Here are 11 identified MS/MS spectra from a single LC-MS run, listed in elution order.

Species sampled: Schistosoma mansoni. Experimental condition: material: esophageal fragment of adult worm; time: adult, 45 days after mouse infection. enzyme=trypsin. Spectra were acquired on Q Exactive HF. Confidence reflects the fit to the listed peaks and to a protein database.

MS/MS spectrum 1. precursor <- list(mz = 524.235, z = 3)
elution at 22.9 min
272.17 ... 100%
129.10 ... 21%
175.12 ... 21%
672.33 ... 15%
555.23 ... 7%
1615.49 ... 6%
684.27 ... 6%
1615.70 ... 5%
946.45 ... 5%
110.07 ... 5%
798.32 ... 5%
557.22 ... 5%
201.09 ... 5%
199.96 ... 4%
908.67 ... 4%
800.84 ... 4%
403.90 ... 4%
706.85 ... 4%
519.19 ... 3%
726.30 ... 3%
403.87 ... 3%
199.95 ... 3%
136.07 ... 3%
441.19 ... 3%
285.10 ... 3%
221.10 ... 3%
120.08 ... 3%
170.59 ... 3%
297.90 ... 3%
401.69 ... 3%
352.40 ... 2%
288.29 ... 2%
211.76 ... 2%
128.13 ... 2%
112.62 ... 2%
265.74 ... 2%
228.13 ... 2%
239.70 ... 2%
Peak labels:
| m/z | ion |
|---|---|
| 175.12 | y1 |
| 272.17 | y2 |
| 672.33 | y6 |
| 285.10 | b2 |
| 441.19 | b4 |
| 555.23 | b5 |
| 684.27 | b6 |
| 798.32 | b7 |
| 221.10 | b2-CH4SO |
| 110.07 | immonium H |
Ranking:
1. M(+15.99)HGVNENTGEVDPR: 0.99
Theoretical neutral mass: 1569.6842 Da; Share of listed intensity explained: 60%

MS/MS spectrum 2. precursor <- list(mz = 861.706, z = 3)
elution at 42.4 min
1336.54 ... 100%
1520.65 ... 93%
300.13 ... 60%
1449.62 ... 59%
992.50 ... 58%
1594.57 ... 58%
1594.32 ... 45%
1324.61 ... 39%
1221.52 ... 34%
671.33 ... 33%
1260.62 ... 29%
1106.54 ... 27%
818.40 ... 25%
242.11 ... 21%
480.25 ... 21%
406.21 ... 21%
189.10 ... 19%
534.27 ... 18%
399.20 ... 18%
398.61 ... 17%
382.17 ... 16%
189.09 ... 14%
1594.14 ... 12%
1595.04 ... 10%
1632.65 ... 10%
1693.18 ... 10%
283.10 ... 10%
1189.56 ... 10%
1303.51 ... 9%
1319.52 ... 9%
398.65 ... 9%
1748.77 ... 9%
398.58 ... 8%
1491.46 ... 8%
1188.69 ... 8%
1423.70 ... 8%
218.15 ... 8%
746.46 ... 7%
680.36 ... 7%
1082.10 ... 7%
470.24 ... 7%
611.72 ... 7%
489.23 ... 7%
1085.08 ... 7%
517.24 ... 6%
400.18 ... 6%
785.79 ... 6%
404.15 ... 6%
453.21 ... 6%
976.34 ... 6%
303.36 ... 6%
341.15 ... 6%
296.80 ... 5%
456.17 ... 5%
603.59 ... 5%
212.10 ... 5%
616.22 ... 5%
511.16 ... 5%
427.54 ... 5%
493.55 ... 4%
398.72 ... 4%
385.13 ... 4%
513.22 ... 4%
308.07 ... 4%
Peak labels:
| m/z | ion |
|---|---|
| 406.21 | y3 |
| 534.27 | y4 |
| 671.33 | y5 |
| 818.40 | y6 |
| 1221.52 | y9 |
| 1336.54 | y10 |
| 1449.62 | y11 |
| 1520.65 | y12 |
| 189.09 | b2 |
| 517.24 | y4-NH3 |
| 1319.52 | y10-NH3 |
| 242.11 | b3-H2O |
| 400.18 | b5-H2O |
Ranking:
1. STAGTEDSSGGIAIDDC(+57.02)QFHQC(+57.02)VK: 0.90
Theoretical neutral mass: 2582.1013 Da; Share of listed intensity explained: 39%; Taxon: Schistosoma mansoni

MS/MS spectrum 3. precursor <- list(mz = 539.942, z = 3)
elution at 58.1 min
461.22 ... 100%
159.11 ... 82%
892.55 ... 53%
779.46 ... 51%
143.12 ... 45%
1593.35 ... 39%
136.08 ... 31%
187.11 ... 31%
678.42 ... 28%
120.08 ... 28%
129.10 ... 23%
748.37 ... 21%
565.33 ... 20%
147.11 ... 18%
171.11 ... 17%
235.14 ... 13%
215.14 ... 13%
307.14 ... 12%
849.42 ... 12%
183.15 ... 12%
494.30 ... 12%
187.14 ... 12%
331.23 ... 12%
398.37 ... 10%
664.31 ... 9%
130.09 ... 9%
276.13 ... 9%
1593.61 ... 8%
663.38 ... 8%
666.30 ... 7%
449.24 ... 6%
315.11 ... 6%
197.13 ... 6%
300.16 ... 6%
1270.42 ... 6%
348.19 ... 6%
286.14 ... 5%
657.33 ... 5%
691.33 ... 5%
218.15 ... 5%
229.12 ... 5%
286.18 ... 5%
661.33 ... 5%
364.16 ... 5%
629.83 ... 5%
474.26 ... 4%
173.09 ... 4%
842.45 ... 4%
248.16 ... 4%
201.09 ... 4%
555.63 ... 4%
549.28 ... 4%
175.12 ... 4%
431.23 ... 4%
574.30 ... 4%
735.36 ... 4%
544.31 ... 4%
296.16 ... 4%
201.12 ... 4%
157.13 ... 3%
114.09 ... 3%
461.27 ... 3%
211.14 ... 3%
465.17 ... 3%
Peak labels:
| m/z | ion |
|---|---|
| 147.11 | y1 |
| 307.14 | y2 |
| 364.16 | y3 |
| 461.22 | y4 |
| 574.30 | y5 |
| 661.33 | y6 |
| 748.37 | y7 |
| 849.42 | y8 |
| 171.11 | b2 |
| 300.16 | b3 |
| 129.10 | y1-H2O |
| 130.09 | y1-NH3 |
| 143.12 | a2 |
| 286.14 | internal-LDG |
| 315.11 | internal-PGC(+57.02) |
Ranking:
1. AVEALDGLTSSLPGC(+57.02)K: 0.99
Theoretical neutral mass: 1616.8080 Da; Share of listed intensity explained: 32%; Taxon: Schistosoma mansoni
Probable second peptide in the scan: SVITLAYLAK (2+, m/z 539.83): b2 187.11, y2 218.15, y3 331.23, y4 494.30, y5 565.33, y6 678.42, y7 779.46, y8 892.55

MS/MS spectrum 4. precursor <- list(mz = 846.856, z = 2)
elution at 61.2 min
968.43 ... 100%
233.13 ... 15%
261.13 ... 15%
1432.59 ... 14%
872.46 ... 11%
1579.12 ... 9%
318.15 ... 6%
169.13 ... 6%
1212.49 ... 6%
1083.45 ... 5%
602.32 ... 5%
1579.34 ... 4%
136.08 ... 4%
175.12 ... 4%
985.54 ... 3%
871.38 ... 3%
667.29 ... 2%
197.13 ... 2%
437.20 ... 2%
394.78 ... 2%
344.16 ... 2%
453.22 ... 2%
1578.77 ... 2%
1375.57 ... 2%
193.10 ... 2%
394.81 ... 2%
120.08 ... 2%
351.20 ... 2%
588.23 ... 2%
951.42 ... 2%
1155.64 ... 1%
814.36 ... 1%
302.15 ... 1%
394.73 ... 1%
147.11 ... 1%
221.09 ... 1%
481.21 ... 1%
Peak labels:
| m/z | ion |
|---|---|
| 175.12 | y1 |
| 437.20 | y3 |
| 667.29 | y5 |
| 814.36 | y6 |
| 871.38 | y7 |
| 968.43 | y8 |
| 1083.45 | y9 |
| 1212.49 | y10 |
| 1375.57 | y11 |
| 1432.59 | y12 |
| 261.13 | b2 |
| 318.15 | b3 |
| 481.21 | b4 |
| 197.13 | b2-CH4SO |
| 233.13 | a2 |
| 453.22 | a4 |
| 193.10 | internal-GY-CO |
| 221.09 | internal-GY |
| 302.15 | internal-PGF |
| 120.08 | immonium F |
| 136.08 | immonium Y |
Ranking:
1. M(+15.99)LGYEDPGFTEMMR: 0.99
Theoretical neutral mass: 1691.6994 Da; Share of listed intensity explained: 78%; Taxon: Schistosoma mansoni

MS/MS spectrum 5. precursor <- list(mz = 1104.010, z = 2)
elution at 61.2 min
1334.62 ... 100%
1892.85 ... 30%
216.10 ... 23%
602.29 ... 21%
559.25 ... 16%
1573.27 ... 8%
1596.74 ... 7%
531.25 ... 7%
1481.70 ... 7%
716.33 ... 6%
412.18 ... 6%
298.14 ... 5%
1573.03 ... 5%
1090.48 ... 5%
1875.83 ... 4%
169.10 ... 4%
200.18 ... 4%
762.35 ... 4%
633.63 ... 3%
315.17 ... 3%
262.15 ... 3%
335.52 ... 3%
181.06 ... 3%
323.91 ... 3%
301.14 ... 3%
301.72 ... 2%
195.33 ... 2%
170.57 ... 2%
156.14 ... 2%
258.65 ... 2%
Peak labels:
| m/z | ion |
|---|---|
| 262.15 | y2 |
| 602.29 | y5 |
| 716.33 | y6 |
| 1090.48 | y9 |
| 1334.62 | y11 |
| 1481.70 | y12 |
| 1892.85 | y16 |
| 216.10 | b2 |
| 315.17 | b3 |
| 1875.83 | y16-NH3 |
| 298.14 | b3-NH3 |
| 169.10 | internal-PA |
| 412.18 | internal-PAEN |
| 559.25 | internal-PAENF |
Ranking:
1. SQVPAENFPFC(+57.02)TINPNESR: 0.90
Theoretical neutral mass: 2206.0113 Da; Share of listed intensity explained: 79%; Taxon: Schistosoma mansoni

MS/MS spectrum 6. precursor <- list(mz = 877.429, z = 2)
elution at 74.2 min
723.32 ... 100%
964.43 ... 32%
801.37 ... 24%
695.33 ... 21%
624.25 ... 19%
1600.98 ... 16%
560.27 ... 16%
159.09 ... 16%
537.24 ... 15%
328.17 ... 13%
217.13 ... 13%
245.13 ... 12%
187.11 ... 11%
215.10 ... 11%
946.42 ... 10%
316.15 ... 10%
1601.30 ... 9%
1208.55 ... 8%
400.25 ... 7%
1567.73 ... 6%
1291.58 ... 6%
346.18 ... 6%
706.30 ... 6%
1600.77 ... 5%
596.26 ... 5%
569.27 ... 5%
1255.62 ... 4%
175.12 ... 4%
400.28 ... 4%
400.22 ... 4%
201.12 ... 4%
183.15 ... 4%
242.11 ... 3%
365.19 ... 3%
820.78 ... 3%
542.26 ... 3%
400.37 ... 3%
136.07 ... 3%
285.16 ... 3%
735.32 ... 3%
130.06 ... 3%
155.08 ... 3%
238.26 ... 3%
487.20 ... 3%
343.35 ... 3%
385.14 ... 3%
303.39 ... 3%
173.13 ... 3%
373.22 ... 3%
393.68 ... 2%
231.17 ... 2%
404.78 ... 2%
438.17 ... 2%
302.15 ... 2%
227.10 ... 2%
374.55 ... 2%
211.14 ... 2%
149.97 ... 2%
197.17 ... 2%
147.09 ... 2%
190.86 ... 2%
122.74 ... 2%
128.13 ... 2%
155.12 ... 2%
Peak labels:
| m/z | ion |
|---|---|
| 231.17 | y2 |
| 487.20 | b4 |
| 624.25 | b5 |
| 723.32 | b6 |
| 964.43 | b9 |
| 1208.55 | b11 |
| 706.30 | b6-NH3 |
| 946.42 | b9-H2O |
| 596.26 | b11-NH3++ |
| 1291.58 | b12-H2O |
| 695.33 | a6 |
| 155.08 | internal-PG |
| 173.13 | internal-TV-CO |
| 187.11 | internal-VD-CO |
| 201.12 | internal-TV |
| 215.10 | internal-VD |
| 217.13 | internal-PF-CO |
| 242.11 | internal-PGS |
| 245.13 | internal-PF |
| 316.15 | internal-TVD |
| 328.17 | internal-PFT-H2O |
| 346.18 | internal-PFT |
| 365.19 | internal-QHV |
| 438.17 | internal-GDQH |
| 560.27 | internal-PFTVD |
| 159.09 | immonium W |
Ranking:
1. WGDQHVPGSPFTVDVI: 0.90
Theoretical neutral mass: 1752.8471 Da; Share of listed intensity explained: 67%

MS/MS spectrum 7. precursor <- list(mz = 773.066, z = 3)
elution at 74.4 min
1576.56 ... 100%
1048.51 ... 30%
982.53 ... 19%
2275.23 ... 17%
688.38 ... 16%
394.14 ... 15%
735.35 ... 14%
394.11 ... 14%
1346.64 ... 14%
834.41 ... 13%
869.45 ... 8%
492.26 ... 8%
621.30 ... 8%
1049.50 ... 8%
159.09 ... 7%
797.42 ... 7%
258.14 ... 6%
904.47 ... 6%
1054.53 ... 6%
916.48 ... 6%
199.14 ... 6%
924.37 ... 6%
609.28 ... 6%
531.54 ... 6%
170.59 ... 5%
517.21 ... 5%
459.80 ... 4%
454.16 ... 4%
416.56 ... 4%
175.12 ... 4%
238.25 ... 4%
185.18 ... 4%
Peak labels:
| m/z | ion |
|---|---|
| 621.30 | y5 |
| 735.35 | y6 |
| 834.41 | y7 |
| 1048.51 | y9 |
| 258.14 | b3 |
| 869.45 | b8 |
| 982.53 | b9 |
Ranking:
1. TGVVFDHLISSIDVVNC(+57.02)QSVK: 0.90
Theoretical neutral mass: 2316.1784 Da; Share of listed intensity explained: 26%; Taxon: Schistosoma mansoni

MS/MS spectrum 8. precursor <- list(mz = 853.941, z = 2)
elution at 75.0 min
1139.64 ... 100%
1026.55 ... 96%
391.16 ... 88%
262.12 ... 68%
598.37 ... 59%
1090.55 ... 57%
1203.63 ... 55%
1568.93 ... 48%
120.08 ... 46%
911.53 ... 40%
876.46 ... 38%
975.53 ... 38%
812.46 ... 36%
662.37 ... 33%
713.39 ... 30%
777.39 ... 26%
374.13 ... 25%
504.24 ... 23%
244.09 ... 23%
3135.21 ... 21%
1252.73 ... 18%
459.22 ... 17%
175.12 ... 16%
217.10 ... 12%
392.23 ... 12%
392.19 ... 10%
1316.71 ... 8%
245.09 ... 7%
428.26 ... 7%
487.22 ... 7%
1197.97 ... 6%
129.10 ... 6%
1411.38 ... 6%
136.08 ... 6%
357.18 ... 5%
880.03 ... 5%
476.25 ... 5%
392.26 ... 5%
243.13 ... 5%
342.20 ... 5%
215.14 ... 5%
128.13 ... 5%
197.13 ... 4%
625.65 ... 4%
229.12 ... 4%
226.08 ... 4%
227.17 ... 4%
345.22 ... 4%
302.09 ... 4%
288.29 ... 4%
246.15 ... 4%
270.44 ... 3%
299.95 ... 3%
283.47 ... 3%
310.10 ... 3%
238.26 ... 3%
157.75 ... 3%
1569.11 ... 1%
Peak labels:
| m/z | ion |
|---|---|
| 175.12 | y1 |
| 246.15 | y2 |
| 345.22 | y3 |
| 662.37 | y6 |
| 777.39 | y7 |
| 876.46 | y8 |
| 975.53 | y9 |
| 1090.55 | y10 |
| 1203.63 | y11 |
| 1316.71 | y12 |
| 262.12 | b2 |
| 391.16 | b3 |
| 504.24 | b4 |
| 598.37 | y6-CH4SO |
| 713.39 | y7-CH4SO |
| 812.46 | y8-CH4SO |
| 911.53 | y9-CH4SO |
| 1026.55 | y10-CH4SO |
| 1139.64 | y11-CH4SO |
| 1252.73 | y12-CH4SO |
| 245.09 | b2-NH3 |
| 374.13 | b3-NH3 |
| 487.22 | b4-NH3 |
| 476.25 | a4 |
| 215.14 | internal-EI-CO |
| 226.08 | internal-NE-H2O |
| 227.17 | internal-IL |
| 229.12 | internal-LD |
| 243.13 | internal-EI |
| 244.09 | internal-NE |
| 342.20 | internal-ILD |
| 357.18 | internal-NEI |
| 120.08 | immonium F |
Ranking:
1. FNEILDVVDGIM(+15.99)VAR: 0.99
Theoretical neutral mass: 1705.8709 Da; Share of listed intensity explained: 83%; Taxon: Schistosoma mansoni

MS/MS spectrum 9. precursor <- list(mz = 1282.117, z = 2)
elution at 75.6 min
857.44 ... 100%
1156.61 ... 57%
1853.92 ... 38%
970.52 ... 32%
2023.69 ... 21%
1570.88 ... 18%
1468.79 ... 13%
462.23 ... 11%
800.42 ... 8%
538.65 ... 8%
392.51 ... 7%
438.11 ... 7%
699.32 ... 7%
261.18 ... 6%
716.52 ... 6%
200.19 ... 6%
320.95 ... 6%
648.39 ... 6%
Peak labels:
| m/z | ion |
|---|---|
| 462.23 | y4 |
| 800.42 | y7 |
| 857.44 | y8 |
| 970.52 | y9 |
| 1156.61 | y10 |
| 1468.79 | y13 |
Ranking:
1. IDYETSPDSSALQWLGPQLTADR: 0.90
Theoretical neutral mass: 2562.2238 Da; Share of listed intensity explained: 62%; Taxon: Schistosoma mansoni

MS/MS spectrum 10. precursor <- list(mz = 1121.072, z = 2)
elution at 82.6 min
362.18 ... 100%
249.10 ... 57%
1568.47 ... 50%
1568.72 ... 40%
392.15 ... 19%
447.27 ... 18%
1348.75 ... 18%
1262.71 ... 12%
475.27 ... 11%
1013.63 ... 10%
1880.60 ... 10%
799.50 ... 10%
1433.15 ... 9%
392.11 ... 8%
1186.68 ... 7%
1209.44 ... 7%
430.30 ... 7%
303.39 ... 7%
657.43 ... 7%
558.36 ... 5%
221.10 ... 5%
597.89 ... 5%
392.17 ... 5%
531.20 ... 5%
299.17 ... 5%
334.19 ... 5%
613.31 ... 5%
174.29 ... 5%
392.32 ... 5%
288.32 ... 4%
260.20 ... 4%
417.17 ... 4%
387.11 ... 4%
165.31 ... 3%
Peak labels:
| m/z | ion |
|---|---|
| 260.20 | y2 |
| 430.30 | y4 |
| 558.36 | y5 |
| 657.43 | y6 |
| 799.50 | y8 |
| 1013.63 | y10 |
| 1348.75 | y13 |
| 249.10 | b2 |
| 362.18 | b3 |
| 475.27 | b4 |
| 221.10 | a2 |
| 334.19 | a3 |
| 447.27 | a4 |
| 299.17 | internal-AVQ |
Ranking:
1. (-17.03)-QHLLSSEDYGDTLAAVQGLLK: 0.99
Theoretical neutral mass: 2240.1325 Da; Share of listed intensity explained: 55%; Taxon: Schistosoma mansoni

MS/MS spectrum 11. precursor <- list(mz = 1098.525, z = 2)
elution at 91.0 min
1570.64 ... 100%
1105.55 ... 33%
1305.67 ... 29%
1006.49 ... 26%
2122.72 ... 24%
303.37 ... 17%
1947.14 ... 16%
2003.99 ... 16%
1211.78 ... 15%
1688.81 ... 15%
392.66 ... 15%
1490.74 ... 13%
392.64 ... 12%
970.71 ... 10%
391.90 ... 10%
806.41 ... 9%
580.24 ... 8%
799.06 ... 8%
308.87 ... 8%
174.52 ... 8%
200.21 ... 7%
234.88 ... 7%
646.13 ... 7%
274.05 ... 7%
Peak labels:
| m/z | ion |
|---|---|
| 580.24 | y5 |
| 806.41 | y7 |
| 1006.49 | y9 |
| 1105.55 | y10 |
| 1305.67 | y12 |
| 1490.74 | y14 |
| 1688.81 | y16-NH3 |
Ranking:
1. DDLFNTNASIVAELIDSC(+57.02)AK: 0.90
Theoretical neutral mass: 2195.0416 Da; Share of listed intensity explained: 32%